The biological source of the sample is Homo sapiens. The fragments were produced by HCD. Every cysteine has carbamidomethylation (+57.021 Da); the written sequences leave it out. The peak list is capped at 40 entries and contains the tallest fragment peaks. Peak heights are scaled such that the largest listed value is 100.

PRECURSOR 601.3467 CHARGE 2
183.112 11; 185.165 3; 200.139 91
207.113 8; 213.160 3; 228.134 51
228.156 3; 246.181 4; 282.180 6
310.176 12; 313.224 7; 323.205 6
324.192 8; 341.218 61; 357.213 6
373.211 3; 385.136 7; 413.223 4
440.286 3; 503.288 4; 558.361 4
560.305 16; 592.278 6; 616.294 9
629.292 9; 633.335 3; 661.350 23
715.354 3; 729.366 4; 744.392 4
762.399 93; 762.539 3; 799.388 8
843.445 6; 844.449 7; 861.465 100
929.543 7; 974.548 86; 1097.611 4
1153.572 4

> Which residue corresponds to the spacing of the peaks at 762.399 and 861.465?
The interval measures 99.066 and matches valine (V), residue mass 99.068.

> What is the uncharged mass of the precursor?
Computed: 1200.679 Da. Method: (m/z − 1.00728) × 2.

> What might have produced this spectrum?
{"NLLVTTGQEVK": "firm"}

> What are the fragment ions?
246.181 (y2) | 560.305 (y5) | 661.350 (y6) | 762.399 (y7) | 861.465 (y8) | 974.548 (y9) | 228.134 (b2) | 341.218 (b3) | 440.286 (b4) | 357.213 (y3-H2O) | 744.392 (y7-H2O) | 323.205 (b3-H2O) | 324.192 (b3-NH3) | 200.139 (a2) | 313.224 (a3) | 185.165 (LV-CO internal) | 213.160 (LV internal)